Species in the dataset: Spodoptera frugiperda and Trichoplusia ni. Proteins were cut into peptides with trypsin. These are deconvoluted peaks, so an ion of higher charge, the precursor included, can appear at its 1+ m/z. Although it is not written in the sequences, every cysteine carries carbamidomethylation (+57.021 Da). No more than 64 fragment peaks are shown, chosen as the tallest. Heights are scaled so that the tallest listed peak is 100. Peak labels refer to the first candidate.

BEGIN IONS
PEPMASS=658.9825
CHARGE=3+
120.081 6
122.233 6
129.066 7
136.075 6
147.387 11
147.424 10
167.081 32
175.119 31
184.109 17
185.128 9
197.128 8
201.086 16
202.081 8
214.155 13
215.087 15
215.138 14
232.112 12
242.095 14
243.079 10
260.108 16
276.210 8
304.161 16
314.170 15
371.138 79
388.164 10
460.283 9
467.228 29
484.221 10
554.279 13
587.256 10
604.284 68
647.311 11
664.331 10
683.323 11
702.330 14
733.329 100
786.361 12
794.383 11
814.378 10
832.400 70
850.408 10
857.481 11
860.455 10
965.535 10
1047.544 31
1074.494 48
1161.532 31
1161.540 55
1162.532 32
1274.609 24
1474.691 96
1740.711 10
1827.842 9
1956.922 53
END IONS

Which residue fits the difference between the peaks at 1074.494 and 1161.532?
The residue mass of serine (S) is 87.032, which matches the gap of 87.038.

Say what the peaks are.
y5 = 733.329 | y12 = 1474.691 | b3-17 = 371.138 | y6 = 832.400 | y4 = 604.284 | y8 = 1074.494 | y9+i = 1162.532 | y1 = 175.119 | y9 = 1161.532 | y3 = 467.228 | y10 = 1274.609 | b2 = 260.108 | AE internal = 201.086 | y2 = 304.161 | IAE internal = 314.170 | b2-18 = 242.095 | y11(2+) = 702.330 | b5-18 = 554.279 | a2 = 232.112 | b6-18 = 683.323 | y13(2+) = 794.383 | b2-17 = 243.079 | y4-17 = 587.256 | b4-17 = 484.221 | b3 = 388.164 | y6-18 = 814.378 | IA internal = 185.128 | SN internal = 202.081 | Y immonium = 136.075

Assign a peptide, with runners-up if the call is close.
QMQIAELSNQVEHYER, 99%

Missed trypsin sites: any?
None present.

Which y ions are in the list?
y1, y2, y3, y4, y5, y6, y8, y9, y10, y11, y12 and y13.

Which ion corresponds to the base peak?
The ion at m/z 733.329 is y5, corresponding to the last 5 residues (EHYER), charge 1+.